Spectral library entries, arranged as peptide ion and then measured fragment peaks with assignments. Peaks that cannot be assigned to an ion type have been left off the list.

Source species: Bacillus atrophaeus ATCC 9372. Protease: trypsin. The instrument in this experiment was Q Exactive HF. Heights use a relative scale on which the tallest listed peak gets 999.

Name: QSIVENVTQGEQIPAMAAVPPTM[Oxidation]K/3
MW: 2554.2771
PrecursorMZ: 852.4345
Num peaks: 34
187.071 65 int. GE
214.118 64 int. NV
230.115 36 int. TQ
300.137 84 int. PAM
311.171 37 b3-H2O
329.182 58 b3
371.174 72 int. PAMA
411.222 51 b4-NH3
428.249 48 b4
442.211 130 int. PAMAA
492.248 42 y4
525.302 271 y5-CH4SO
541.278 98 int. PAMAAV
565.288 85 y11²⁺
571.287 54 y5-H2O
589.300 999 y5
653.316 45 b6-H2O
671.332 44 b6
688.370 72 y6
752.385 43 b7-H2O
753.374 167 b7-NH3
759.396 67 y7
770.402 72 b7
830.437 90 y8
961.480 63 y9
981.484 53 b9-H2O
999.491 84 b9
1129.572 372 y11
1185.554 68 b11
1295.632 48 b12-H2O
1313.620 55 b12
1408.694 42 b13-H2O
1409.687 52 b13-NH3
1426.699 105 b13
Posterior probability: 0.99

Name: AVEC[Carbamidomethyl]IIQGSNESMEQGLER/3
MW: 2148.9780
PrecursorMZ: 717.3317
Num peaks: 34
171.113 360 b2
175.119 340 y1
226.081 92 int. NE-H2O
242.148 85 int. IQ
244.093 124 int. NE
246.126 96 int. C[Carbamidomethyl]I-CO
261.091 72 int. ME
274.120 91 int. C[Carbamidomethyl]I
290.080 158 int. EC[Carbamidomethyl]
300.154 139 b3
304.161 189 y2
385.153 136 int. EC[Carbamidomethyl]I-H2O
388.146 78 int. GSNE
403.163 128 int. EC[Carbamidomethyl]I
417.244 94 y3
460.183 177 b4
474.267 635 y4
545.271 97 a5
573.272 323 b5
585.299 150 y5-NH3
602.326 532 y5
686.354 157 b6
713.353 155 y6-H2O
723.809 77 y13-H2O²⁺
731.368 862 y6
814.404 98 b7
862.409 673 y7
932.421 85 y8-NH3
949.437 999 y8
1060.462 88 y9-H2O
1078.478 199 y9
1192.506 108 y10
1319.560 82 y12-NH3
1336.585 191 y12
Posterior probability: 0.99

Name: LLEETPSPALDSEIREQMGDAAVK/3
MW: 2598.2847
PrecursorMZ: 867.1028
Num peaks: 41
185.092 25 int. PS
199.180 357 a2
213.086 36 int. ET-H2O
215.138 72 int. LE-CO
227.175 274 b2
231.097 44 int. ET
241.082 43 int. EE-H2O
243.133 88 int. LE
246.181 56 y2
259.091 101 int. EE
317.218 39 y3
342.129 124 int. EET-H2O
353.181 41 int. PSPA
356.216 85 b3
360.138 75 int. EET
372.173 57 int. LEE
388.254 148 y4
397.207 28 int. PALD
457.264 46 a4
466.264 29 int. PSPAL
473.224 45 int. LEET
485.260 44 b4
558.312 37 a5
560.301 36 y6
568.297 43 b5-H2O
581.293 51 int. PSPALD
586.306 49 b5
717.355 61 y13²⁺
831.406 49 y15²⁺
915.456 286 y17²⁺
958.968 93 y18²⁺
998.495 70 y19-H2O²⁺
998.981 54 y19-NH3²⁺
1007.498 999 y19²⁺
1058.022 190 y20²⁺
1113.533 64 y21-H2O²⁺
1122.547 115 y21²⁺
1178.051 50 y22-H2O²⁺
1187.076 145 y22²⁺
1433.696 68 y13
1548.716 27 y14
Posterior probability: 0.99

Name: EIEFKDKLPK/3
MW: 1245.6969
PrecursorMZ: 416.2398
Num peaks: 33
102.055 435 a1
120.081 330 Imm-F
129.102 999 y1-H2O
130.086 150 y1-NH3
147.113 226 y1
215.138 377 a2
225.123 180 b2-H2O
226.154 305 y2-H2O
227.138 62 y2-NH3
243.133 54 b2
243.176 42 y4²⁺
244.165 825 y2
276.170 97 int. FK
354.167 62 b3-H2O
355.728 43 y6-H2O²⁺
356.225 76 y6-NH3²⁺
357.250 118 y3
364.735 145 y6²⁺
372.221 63 int. KDK
391.195 36 int. FKD
405.213 40 int. EFK
410.235 219 p-H2O³⁺
410.569 258 p-NH3³⁺
429.755 56 y7-NH3²⁺
438.270 459 y7²⁺
493.270 81 b8-H2O²⁺
493.785 570 y8-H2O²⁺
502.793 178 y8²⁺
519.290 43 int. FKDK
582.358 59 y5-H2O
600.370 220 y5
728.464 101 y6
872.447 64 b7-H2O
Posterior probability: 0.99

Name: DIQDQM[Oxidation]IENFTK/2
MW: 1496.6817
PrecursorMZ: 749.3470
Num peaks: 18
120.081 134 Imm-F
129.102 677 y1-H2O
130.086 260 y1-NH3
147.112 335 y1
201.123 999 a2
229.117 339 b2
244.092 212 int. QD
248.160 149 y2
357.175 144 b3
509.272 352 y4
626.284 175 y10-H2O²⁺
626.790 208 y10-H2O²⁺ iso1
638.312 333 y5
747.291 155 b6
751.387 257 y6
898.413 238 y7
1077.513 177 y9-CH4SO
1141.503 302 y9
Posterior probability: 0.99